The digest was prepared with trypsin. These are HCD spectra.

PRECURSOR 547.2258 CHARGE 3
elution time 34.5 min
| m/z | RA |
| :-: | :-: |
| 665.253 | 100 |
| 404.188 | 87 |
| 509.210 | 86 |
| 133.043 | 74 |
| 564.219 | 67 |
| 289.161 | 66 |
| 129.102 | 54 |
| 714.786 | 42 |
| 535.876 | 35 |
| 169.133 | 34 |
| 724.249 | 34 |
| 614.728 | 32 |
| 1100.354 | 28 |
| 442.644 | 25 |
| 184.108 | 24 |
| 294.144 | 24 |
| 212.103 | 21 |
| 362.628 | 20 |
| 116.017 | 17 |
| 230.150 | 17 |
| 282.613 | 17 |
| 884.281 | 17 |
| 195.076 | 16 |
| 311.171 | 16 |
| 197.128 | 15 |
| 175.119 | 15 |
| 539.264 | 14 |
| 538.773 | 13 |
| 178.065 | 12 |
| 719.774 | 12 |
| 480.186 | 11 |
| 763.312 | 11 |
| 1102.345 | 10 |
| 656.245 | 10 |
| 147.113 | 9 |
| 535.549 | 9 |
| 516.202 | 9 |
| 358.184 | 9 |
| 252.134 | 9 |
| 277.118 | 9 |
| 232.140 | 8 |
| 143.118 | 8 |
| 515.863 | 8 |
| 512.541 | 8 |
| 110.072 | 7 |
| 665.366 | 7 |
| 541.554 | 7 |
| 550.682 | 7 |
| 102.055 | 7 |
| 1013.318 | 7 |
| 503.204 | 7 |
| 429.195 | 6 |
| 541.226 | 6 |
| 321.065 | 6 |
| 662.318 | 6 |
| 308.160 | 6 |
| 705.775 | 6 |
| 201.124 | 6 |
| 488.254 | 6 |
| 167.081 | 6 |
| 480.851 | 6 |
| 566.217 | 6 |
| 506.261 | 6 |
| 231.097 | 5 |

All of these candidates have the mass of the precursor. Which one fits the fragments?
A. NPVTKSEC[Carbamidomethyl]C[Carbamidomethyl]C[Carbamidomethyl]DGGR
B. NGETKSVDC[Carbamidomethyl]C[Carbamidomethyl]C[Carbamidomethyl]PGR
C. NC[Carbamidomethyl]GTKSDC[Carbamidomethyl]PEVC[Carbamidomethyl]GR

Option: A; peptide: NPVTKSEC[Carbamidomethyl]C[Carbamidomethyl]C[Carbamidomethyl]DGGR.

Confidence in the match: 0.99
Ion assignments: 102.055 (imm(E)); 133.043 (imm(C(cam))); 169.133 (internal PV-CO); 175.119 (y1); 184.108 (a2); 195.076 (b2-NH3); 197.128 (internal PV); 201.124 (internal VT); 212.103 (b2); 230.150 (internal TK); 232.140 (y2); 282.613 (y5²⁺); 289.161 (y3); 294.144 (b3-NH3); 311.171 (b3); 362.628 (y6²⁺); 404.188 (y4); 442.644 (y7²⁺); 509.210 (y13³⁺); 541.226 (precursor-H2O³⁺); 541.554 (precursor-NH3³⁺); 550.682 (y9²⁺); 564.219 (y5); 614.728 (y10²⁺); 656.245 (y11-H2O²⁺); 665.253 (y11²⁺); 705.775 (y12-H2O²⁺); 714.786 (y12²⁺); 724.249 (y6); 763.312 (y13²⁺); 884.281 (y7); 1013.318 (y8); 1100.354 (y9)